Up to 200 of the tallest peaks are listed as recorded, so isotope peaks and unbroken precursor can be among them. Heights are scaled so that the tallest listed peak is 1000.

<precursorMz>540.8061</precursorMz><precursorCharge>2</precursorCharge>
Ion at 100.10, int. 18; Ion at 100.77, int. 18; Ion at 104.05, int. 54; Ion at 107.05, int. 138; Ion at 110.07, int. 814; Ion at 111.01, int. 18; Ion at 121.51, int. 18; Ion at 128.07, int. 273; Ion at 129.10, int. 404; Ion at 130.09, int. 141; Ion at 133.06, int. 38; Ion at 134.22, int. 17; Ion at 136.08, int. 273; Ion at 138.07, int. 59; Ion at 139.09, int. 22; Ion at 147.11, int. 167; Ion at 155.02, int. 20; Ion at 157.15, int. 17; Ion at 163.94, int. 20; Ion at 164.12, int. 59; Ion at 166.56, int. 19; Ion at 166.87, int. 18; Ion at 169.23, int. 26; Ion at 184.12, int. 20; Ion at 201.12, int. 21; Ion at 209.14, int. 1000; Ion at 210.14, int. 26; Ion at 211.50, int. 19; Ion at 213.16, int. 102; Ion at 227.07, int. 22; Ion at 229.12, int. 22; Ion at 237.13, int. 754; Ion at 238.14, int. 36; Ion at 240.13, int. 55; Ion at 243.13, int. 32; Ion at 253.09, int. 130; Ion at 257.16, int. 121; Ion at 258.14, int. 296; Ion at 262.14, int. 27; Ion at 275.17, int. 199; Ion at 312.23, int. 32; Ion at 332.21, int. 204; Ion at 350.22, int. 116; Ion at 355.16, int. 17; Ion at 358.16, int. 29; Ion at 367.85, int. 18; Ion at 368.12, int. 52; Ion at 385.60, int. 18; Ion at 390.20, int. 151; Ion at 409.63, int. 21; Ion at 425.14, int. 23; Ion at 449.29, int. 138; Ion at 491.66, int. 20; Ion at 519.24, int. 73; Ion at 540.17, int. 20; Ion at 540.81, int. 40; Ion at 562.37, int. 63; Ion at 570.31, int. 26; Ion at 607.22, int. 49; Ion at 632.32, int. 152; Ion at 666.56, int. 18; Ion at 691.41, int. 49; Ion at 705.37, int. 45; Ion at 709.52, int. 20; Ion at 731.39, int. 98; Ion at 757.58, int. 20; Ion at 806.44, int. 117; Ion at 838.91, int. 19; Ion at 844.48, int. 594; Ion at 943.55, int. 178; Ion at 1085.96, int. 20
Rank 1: HVLVIEDQK
Confidence in the match: 99%
Molecular formula: C48H81N13O15; Precursor error: +0.1 ppm; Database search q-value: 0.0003; Organism: Synechocystis sp.; Measured neutral mass: 1079.598 Da
Ions assigned: y1 (147.11) | y2 (275.17) | y3 (390.20) | y4 (519.24) | y5 (632.32) | y6 (731.39) | y7 (844.48) | y8 (943.55) | b2 (237.13) | b3 (350.22) | b4 (449.29) | b5 (562.37) | b6 (691.41) | b7 (806.44) | y1-H2O (129.10) | y1-NH3 (130.09) | y2-H2O (257.16) | y2-NH3 (258.14) | b3-H2O (332.21) | a2 (209.14) | prec++ (540.81) | int(VL) (213.16) | int(IE) (243.13) | int(VLV) (312.23) | int(IED) (358.16) | imm(H) (110.07) | a2 isotope (210.14) | b2 isotope (238.14)

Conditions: The sample material stems from Synechocystis sp. PCC 6803. Sample conditions: strain: PCC 6803 wild type; material: cells; genotype: wild type carrying rhamnose-inducible FLAG-tagged protein plasmid; medium: CD medium, high-density cultivation; time: 24 h after rhamnose induction; extract: anti-FLAG co-immunoprecipitation eluate. Digestion: trypsin. For these measurements the instrument was Q Exactive HF. Charge deconvolution was applied to those fragments whose charge was readable.